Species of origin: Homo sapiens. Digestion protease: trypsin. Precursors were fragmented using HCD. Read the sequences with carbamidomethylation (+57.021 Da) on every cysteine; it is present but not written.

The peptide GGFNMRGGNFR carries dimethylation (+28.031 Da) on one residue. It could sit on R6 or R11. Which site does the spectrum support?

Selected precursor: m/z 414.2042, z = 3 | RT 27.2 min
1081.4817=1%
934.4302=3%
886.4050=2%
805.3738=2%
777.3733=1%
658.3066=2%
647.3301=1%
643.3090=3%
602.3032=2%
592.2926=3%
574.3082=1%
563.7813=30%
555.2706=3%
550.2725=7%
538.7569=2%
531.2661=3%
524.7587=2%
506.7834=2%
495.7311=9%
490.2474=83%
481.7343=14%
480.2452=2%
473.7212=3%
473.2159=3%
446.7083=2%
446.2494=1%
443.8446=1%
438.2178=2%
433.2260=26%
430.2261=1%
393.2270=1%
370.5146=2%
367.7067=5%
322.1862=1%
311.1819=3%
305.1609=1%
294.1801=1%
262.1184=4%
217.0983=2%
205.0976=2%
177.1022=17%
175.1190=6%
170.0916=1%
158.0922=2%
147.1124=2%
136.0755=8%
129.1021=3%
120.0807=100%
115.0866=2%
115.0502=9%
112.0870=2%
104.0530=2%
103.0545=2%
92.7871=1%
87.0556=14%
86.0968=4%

R6 carries the modification: GGFNMR(me2)GGNFR. y1 at 175.1190, y5 at 550.2725 and b8 at 805.3738: consistent with R6, not with R11.

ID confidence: high
Explained peaks:
y1 175.1190
y2 322.1862
y5 550.2725
y6^2 367.7067
y7^2 433.2260
y8^2 490.2474
y9^2 563.7813
y10^2 592.2926
b2 115.0502
b3 262.1184
b8 805.3738
y1-17 158.0922
y2-17 305.1609
y8-17^2 481.7343
y9-17^2 555.2706
a2 87.0556
int GF-28 177.1022
int GF 205.0976
imm M 104.0530
imm R-17 112.0870
imm F 120.0807